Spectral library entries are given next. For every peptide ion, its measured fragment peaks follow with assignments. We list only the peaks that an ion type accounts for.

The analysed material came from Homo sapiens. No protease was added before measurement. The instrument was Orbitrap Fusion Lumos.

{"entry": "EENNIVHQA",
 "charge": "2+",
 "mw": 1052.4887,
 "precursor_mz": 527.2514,
 "data": [[102.055, 14, "a(1)"], [110.072, 31, "imm. H"], [201.088, 15, "y(2)-NH3"], [218.114, 20, "y(2)"], [231.098, 38, "a(2)"], [237.135, 44, "internal VH"], [241.082, 49, "b(2)-H2O"], [259.093, 20, "b(2)"], [338.147, 11, "y(3)-NH3"], [355.126, 38, "b(3)-H2O"], [355.174, 100, "y(3)"], [365.195, 18, "internal VHQ"], [437.216, 19, "y(4)-NH3"], [454.242, 89, "y(4)"], [469.169, 26, "b(4)-H2O"], [470.153, 12, "b(4)-NH3"], [567.327, 48, "y(5)"], [582.254, 23, "b(5)-H2O"], [681.371, 49, "y(6)"], [778.388, 40, "y(7)-NH3"], [795.414, 73, "y(7)"]]}
Match probability: 0.99

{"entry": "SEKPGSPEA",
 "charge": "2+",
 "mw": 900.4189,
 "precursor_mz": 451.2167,
 "data": [[189.088, 41, "a(2)"], [199.108, 9, "internal PE-CO"], [201.088, 15, "y(2)-H2O"], [217.083, 28, "b(2)"], [219.098, 4, "y(2)"], [227.104, 30, "internal PE"], [242.114, 10, "internal PGS"], [298.141, 13, "y(3)-H2O"], [316.152, 44, "y(3)"], [327.168, 4, "b(3)-H2O"], [345.178, 4, "b(3)"], [370.210, 21, "internal KPGS"], [403.184, 4, "y(4)"], [442.231, 5, "b(4)"], [468.211, 16, "internal PGSPE"], [481.242, 3, "b(5)-H2O"], [499.253, 7, "b(5)"], [539.248, 5, "y(6)-H2O"], [557.259, 27, "y(6)"], [568.275, 56, "b(6)-H2O"], [586.285, 100, "b(6)"], [655.344, 23, "a(7)"], [665.328, 24, "b(7)-H2O"], [667.344, 15, "y(7)-H2O"], [683.339, 50, "b(7)"], [685.354, 74, "y(7)"], [784.387, 13, "a(8)"], [794.371, 13, "b(8)-H2O"], [796.387, 4, "y(8)-H2O"], [812.382, 42, "b(8)"], [814.397, 6, "y(8)"]]}
Match probability: 0.99

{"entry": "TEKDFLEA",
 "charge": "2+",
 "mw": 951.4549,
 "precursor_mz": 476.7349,
 "data": [[102.055, 32, "imm. E"], [120.081, 46, "imm. F"], [201.088, 100, "y(2)-H2O"], [203.103, 24, "a(2)"], [219.098, 10, "y(2)"], [231.098, 13, "b(2)"], [376.188, 10, "internal DFL"], [474.221, 13, "b(4)"], [504.284, 25, "internal KDFL"], [593.295, 14, "a(5)"], [621.290, 69, "b(5)"], [706.379, 94, "a(6)"], [716.363, 13, "b(6)-H2O"], [722.374, 30, "y(6)"], [734.374, 83, "b(6)"], [863.418, 8, "b(7)"]]}
Match probability: 0.99

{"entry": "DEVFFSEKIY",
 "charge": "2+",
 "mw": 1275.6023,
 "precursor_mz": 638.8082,
 "data": [[120.081, 9, "imm. F"], [136.076, 8, "imm. Y"], [182.082, 22, "y(1)"], [217.083, 32, "a(2)"], [219.150, 7, "internal VF-CO"], [240.135, 7, "internal EK-H2O"], [245.077, 100, "b(2)"], [247.145, 6, "internal VF"], [258.145, 4, "internal EK"], [267.150, 3, "internal FF-CO"], [295.145, 4, "internal FF"], [295.166, 4, "y(2)"], [316.151, 3, "a(3)"], [344.146, 42, "b(3)"], [345.178, 10, "internal SEK"], [364.151, 3, "internal FSE"], [423.262, 11, "y(3)"], [458.262, 15, "internal SEKI"], [491.215, 12, "b(4)"], [492.247, 14, "internal FSEK"], [511.220, 7, "internal FFSE"], [552.305, 4, "y(4)"], [725.316, 5, "b(6)"], [768.395, 3, "y(6)-H2O"], [786.406, 47, "y(6)"], [836.348, 6, "b(7)-H2O"], [854.358, 3, "b(7)"], [915.464, 4, "y(7)-H2O"], [933.474, 58, "y(7)"], [1032.542, 17, "y(8)"], [1077.526, 3, "b(9)-H2O"], [1095.537, 30, "b(9)"]]}
Match probability: 0.99

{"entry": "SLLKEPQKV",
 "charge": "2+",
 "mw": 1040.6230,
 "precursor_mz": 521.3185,
 "data": [[173.129, 24, "a(2)"], [201.124, 17, "b(2)"], [229.156, 1, "y(2)-NH3"], [246.182, 9, "y(2)"], [314.208, 4, "b(3)"], [354.215, 4, "internal PQK"], [364.720, 2, "y(6)++"], [454.267, 2, "y(4)-NH3"], [471.294, 11, "y(4)"], [483.258, 4, "internal KEPQ"], [553.336, 4, "b(5)-H2O"], [571.347, 12, "b(5)"], [582.327, 3, "y(5)-H2O"], [600.337, 5, "y(5)"], [728.433, 22, "y(6)"], [796.459, 16, "b(7)"], [841.517, 41, "y(7)"], [954.601, 6, "y(8)"], [1041.633, 100, "precursor"]]}
Match probability: 0.99